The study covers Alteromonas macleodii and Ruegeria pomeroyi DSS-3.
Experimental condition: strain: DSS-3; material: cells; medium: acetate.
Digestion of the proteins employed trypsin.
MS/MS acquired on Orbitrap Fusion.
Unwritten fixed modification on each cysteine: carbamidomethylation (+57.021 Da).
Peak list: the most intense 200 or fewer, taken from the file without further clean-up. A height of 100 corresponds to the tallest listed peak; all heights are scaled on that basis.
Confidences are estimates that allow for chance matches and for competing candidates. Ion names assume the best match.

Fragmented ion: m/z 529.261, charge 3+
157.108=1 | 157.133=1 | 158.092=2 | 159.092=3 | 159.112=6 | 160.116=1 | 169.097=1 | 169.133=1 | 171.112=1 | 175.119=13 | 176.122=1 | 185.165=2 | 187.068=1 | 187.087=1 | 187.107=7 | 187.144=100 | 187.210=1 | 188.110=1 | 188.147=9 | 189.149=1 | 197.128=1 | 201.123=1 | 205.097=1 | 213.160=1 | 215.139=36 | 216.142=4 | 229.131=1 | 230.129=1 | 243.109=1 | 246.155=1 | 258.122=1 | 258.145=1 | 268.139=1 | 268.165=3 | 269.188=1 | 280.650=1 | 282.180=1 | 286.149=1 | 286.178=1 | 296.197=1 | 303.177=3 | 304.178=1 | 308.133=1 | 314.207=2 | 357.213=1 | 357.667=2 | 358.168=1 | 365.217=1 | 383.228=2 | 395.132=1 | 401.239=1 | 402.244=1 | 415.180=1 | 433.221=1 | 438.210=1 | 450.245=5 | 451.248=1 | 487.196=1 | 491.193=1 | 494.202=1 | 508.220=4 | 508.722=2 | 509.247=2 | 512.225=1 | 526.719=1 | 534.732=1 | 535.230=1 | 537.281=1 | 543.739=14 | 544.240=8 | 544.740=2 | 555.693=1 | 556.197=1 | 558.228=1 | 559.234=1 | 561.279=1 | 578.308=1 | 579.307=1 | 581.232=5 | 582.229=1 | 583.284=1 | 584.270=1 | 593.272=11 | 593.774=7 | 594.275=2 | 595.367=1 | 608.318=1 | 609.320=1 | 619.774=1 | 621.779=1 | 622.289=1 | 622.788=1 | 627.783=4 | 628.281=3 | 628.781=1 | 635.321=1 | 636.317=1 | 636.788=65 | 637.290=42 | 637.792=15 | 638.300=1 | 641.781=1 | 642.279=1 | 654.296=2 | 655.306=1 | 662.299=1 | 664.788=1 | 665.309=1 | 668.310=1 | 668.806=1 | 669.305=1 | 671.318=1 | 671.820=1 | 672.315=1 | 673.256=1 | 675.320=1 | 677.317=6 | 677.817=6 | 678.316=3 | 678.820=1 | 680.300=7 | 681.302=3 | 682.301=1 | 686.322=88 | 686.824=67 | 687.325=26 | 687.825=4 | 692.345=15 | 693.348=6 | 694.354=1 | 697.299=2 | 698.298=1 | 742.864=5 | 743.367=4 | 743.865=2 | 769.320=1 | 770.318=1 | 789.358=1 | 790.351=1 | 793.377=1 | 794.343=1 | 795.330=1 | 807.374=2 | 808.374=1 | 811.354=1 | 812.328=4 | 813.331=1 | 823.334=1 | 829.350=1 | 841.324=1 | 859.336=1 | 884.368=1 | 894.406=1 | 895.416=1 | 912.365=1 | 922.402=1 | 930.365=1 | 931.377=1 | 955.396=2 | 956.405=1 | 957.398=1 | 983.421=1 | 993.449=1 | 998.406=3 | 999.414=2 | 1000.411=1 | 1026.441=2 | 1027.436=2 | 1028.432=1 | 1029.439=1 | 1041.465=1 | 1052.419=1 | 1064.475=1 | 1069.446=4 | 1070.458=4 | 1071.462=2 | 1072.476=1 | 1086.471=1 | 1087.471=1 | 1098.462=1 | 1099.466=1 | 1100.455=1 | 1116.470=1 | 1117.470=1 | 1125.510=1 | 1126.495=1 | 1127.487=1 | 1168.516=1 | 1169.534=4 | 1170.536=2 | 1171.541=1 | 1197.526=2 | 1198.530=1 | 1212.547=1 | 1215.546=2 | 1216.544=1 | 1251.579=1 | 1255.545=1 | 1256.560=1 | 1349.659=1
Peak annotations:
187.144 a2
686.322 y13^2
686.824 y13^2+i
636.788 y12^2
637.290 y12^2+i
215.139 b2
687.325 y13^2+2i
692.345 y7
637.792 y12^2+2i
543.739 y10^2
175.119 y1
593.272 y11^2
188.147 a2+i
544.240 y10^2+i
593.774 y11^2+i
187.107 internal VS
677.817 y13-18^2+i
159.112 internal VS-28
677.317 y13-18^2
693.348 y7+i
450.245 y4
742.864 y14^2
1069.446 y10-17
687.825 y13^2+3i
216.142 b2+i
812.328 y8-17
508.220 y9^2
1070.458 y10-17+i
743.367 y14^2+i
627.783 y12-18^2
159.092 imm W
303.177 y3
268.165 internal VSV-18
678.316 y13-18^2+2i
628.281 y12-18^2+i
998.406 y9-17
544.740 y10^2+2i
594.275 y11^2+2i
185.165 internal LV-28
158.092 y1-17
508.722 y9^2+i
314.207 b3
1071.462 y10-17+2i
743.865 y14^2+2i
383.228 b4-18
999.414 y9-17+i
813.331 y8-17+i
258.145 internal SVA
628.781 y12-18^2+2i
230.129 internal AW-28
451.248 y4+i
694.354 y7+2i
171.112 internal VA
578.308 y5
197.128 b2-18
286.149 y3-17
286.178 internal VSV
561.279 y5-17
678.820 y13-18^2+3i
433.221 y4-17
675.320 y7-17
246.155 y2
1255.545 y12-17
635.321 y6
357.213 internal VSVA
213.160 internal LV
395.132 internal AWD(+21.98)
176.122 y1+i
494.202 internal VAWD(+21.98)
169.097 internal VS-18
415.180 y8^2
258.122 internal AW
157.108 y1-18
296.197 b3-18
535.230 y10-17^2
1168.516 y11-17
584.270 y11-18^2
1000.411 y9-17+2i
243.109 internal GGQ
1086.471 y10
188.110 internal VS+i
304.178 y3+i
189.149 a2+2i
579.307 y5+i
205.097 internal FG
534.732 y10-18^2
160.116 internal VS-28+i
401.239 b4
1087.471 y10+i
229.131 y2-17
829.350 y8
Peptide: TLVSVAWDGGQFGAR and a sodium ion in place of a proton (+21.982 Da), position not fixed by the fragments
Match probability: 0.90
Alternatives: none close
From protein: Outer membrane porin (SPO3430, Q5LMY2)
Measured neutral mass: 1584.761 Da